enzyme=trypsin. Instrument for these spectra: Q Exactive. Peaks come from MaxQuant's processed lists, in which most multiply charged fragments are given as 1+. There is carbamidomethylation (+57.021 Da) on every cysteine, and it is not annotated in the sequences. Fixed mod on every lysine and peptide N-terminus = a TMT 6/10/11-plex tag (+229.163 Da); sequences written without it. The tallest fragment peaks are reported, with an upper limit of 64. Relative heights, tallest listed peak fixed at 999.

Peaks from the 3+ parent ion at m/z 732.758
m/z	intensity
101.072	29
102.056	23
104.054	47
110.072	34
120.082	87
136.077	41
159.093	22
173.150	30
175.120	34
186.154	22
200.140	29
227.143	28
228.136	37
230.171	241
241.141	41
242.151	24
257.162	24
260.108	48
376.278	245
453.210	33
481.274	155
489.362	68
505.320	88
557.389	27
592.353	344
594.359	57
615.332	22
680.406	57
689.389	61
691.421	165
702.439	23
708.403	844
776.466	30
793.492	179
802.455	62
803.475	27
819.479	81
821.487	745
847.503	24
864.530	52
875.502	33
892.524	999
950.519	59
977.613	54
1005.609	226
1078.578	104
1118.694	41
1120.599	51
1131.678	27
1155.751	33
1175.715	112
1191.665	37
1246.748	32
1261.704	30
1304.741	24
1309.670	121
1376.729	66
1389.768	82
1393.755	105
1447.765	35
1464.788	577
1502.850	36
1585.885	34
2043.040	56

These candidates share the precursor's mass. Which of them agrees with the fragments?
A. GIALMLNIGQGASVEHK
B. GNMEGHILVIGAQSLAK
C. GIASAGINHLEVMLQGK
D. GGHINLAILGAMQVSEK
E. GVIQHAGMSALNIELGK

GGHINLAILGAMQVSEK, listed as D.

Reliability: very high, 99%
Annotated peaks:
  376.278 y1
  505.320 y2
  592.353 y3
  691.421 y4
  819.479 y5
  950.519 y6
  1078.578 y8
  1191.665 y9
  1304.741 y10
  481.274 b3
  241.141 b3++
  594.359 b4
  708.403 b5
  821.487 b6
  892.524 b7
  1005.609 b8
  1118.694 b9
  1175.715 b10
  1246.748 b11
  802.455 y5-NH3
  1585.885 y13-NH3
  803.475 b6-H2O
  875.502 b7-NH3
  680.406 a5
  793.492 a6
  864.530 a7
  977.613 a8
  200.140 internal IN-CO
  228.136 internal IN
  242.151 internal LGA
  260.108 internal MQ
  101.072 imm(Q)
  102.056 imm(E)
  104.054 imm(M)
  110.072 imm(H)
  230.171 tag ion